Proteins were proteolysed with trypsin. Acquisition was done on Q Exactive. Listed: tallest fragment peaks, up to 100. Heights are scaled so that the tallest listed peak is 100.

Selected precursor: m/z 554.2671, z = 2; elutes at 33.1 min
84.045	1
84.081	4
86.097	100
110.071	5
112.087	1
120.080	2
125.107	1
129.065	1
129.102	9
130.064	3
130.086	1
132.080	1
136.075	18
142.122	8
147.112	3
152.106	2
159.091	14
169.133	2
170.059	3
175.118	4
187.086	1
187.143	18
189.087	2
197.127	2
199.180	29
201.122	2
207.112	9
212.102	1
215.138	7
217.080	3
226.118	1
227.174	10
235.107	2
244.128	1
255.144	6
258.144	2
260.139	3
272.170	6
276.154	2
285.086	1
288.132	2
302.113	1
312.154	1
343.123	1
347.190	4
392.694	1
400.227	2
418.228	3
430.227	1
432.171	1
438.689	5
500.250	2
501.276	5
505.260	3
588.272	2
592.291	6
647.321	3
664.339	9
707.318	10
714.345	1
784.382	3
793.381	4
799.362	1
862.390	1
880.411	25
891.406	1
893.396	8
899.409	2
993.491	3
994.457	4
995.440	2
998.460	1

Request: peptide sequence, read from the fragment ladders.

The neutral mass is 1106.520 Da for the 2+ precursor at m/z 554.2671.

The y-ion series, read from the C-terminus, with a start of 19.018 (water plus a proton):
y1 147.112: +128.094 = K
y2 276.154: +129.042 = E
y3 347.190: +71.036 = A
y4 418.228: +71.038 = A
y5 505.260: +87.032 = S
y6 592.291: +87.031 = S
y7 707.318: +115.027 = D
y8 893.396: +186.078 = W
From the end of the y ladder to the whole peptide (MH+): 214.13 = possibly L/I + T

From these steps alone: [gap 214.13]WDSSAAEK.

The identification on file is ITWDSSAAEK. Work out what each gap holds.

IT weighs 214.132, for the gap of 214.13.
Total: 1106.524 Da calculated, 1106.520 Da from the precursor.

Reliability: firm, 99%
Assigned peaks: [(84.045, "E-H2O immonium"), (84.081, "K-NH3 immonium"), (86.097, "L/I immonium"), (129.102, "y1-H2O+"), (130.086, "y1-NH3+"), (147.112, "y1+"), (159.091, "W immonium"), (187.143, "a2+"), (197.127, "b2-H2O+"), (215.138, "b2+"), (244.128, "y5-H2O++"), (258.144, "y2-H2O+"), (276.154, "y2+"), (288.132, "y6-NH3++"), (302.113, "int. WD"), (347.190, "y3+"), (418.228, "y4+"), (438.689, "y8-NH3++"), (505.260, "y5+"), (592.291, "y6+"), (707.318, "y7+"), (893.396, "y8+")]
Probably co-isolated: ILSEYTQPR, charge 2, m/z 553.79; its peaks: y1+ 175.118, b2+ 227.174, y2+ 272.170, y3+ 400.227, y4+ 501.276, y5+ 664.339, y6+ 793.381, y7+ 880.411, y8+ 993.491